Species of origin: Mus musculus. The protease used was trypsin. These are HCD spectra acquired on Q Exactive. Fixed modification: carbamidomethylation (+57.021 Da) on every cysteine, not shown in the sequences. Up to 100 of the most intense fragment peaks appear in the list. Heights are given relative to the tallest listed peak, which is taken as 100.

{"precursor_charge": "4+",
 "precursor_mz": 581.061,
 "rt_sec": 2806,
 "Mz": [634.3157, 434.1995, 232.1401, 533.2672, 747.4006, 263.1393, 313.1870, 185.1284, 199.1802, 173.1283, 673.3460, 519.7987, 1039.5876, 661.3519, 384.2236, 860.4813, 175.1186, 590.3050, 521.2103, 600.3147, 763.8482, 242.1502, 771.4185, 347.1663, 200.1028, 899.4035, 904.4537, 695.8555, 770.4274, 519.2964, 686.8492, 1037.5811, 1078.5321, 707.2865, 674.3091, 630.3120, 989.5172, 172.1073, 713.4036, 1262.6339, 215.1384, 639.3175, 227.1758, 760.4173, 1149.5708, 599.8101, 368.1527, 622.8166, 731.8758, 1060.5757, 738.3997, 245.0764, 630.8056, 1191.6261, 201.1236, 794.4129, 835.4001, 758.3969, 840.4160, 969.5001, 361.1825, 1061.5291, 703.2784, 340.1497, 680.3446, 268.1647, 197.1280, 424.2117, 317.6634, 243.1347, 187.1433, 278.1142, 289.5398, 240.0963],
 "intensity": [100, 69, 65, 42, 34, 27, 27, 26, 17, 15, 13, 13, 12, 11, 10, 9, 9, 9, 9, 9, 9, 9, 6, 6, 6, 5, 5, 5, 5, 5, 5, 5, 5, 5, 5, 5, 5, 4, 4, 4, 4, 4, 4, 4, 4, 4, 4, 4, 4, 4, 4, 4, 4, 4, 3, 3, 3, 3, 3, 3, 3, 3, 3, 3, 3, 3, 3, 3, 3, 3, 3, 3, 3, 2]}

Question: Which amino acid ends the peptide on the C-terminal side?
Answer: Arginine, symbol R.

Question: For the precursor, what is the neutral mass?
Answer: It is 2320.215 Da, since (m/z − 1.00728) × 4 gives that value.

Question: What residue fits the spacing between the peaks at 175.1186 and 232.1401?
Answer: A residue mass of 57.0215, that of glycine (G), matches the observed gap of 57.0215.

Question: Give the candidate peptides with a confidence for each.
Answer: ALQALQQEHK(gg)AEIITVSDGR [confident, 99%]

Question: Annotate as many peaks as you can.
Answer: {"172.1073": "QA-CO internal", "173.1283": "TV-CO internal", "175.1186": "y1", "185.1284": "b2", "187.1433": "IT-CO internal", "197.1280": "IT-H2O internal", "199.1802": "II-CO internal", "200.1028": "QA internal", "201.1236": "TV internal", "215.1384": "IT internal", "227.1758": "II internal", "232.1401": "y2", "242.1502": "LQ internal", "243.1347": "EI internal", "313.1870": "b3", "317.6634": "y6++", "347.1663": "y3", "384.2236": "b4", "434.1995": "y4", "533.2672": "y5", "622.8166": "b10-NH3++", "634.3157": "y6", "747.4006": "y7", "840.4160": "y14-NH3++", "860.4813": "y8", "904.4537": "y15-NH3++", "969.5001": "y16++", "989.5172": "y9"}

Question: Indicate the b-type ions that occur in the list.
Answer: b2, b3 and b4.

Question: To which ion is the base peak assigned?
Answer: Ion: y6. m/z: 634.3157. Corresponds to the last 6 residues (TVSDGR), charge 1+.